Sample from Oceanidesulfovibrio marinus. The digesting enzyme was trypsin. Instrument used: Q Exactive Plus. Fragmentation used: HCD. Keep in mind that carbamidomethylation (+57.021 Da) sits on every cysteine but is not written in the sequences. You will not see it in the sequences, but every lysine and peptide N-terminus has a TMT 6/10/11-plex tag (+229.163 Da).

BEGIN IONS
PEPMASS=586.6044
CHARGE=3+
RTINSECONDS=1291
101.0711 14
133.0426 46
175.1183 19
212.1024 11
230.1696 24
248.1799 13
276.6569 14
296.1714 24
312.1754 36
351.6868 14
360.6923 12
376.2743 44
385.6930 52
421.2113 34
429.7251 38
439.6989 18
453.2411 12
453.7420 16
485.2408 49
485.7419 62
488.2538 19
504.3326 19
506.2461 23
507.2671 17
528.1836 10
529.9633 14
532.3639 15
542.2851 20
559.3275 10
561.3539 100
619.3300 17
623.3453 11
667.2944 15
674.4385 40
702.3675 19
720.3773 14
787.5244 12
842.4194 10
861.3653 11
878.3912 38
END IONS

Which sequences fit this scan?
M[Oxidation]EITCPNCGFQR
Probability correct: 99%

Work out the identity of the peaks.
133.0426 = imm C(cam); 878.3912 = y7; 230.1696 = intact tag; 506.2461 = b2; 175.1183 = y1; 702.3675 = b4-H2O; 439.6989 = y7^2; 507.2671 = y4; 619.3300 = b3; 667.2944 = y5; 101.0711 = imm Q; 720.3773 = b4; 861.3653 = y7-NH3
Likely co-fragmented peptide: HANAM[Oxidation]AQLLGQK (3+, m/z 586.00): 376.2743 = y1; 504.3326 = y2; 561.3539 = y3; 623.3453 = b4; 674.4385 = y4; 787.5244 = y5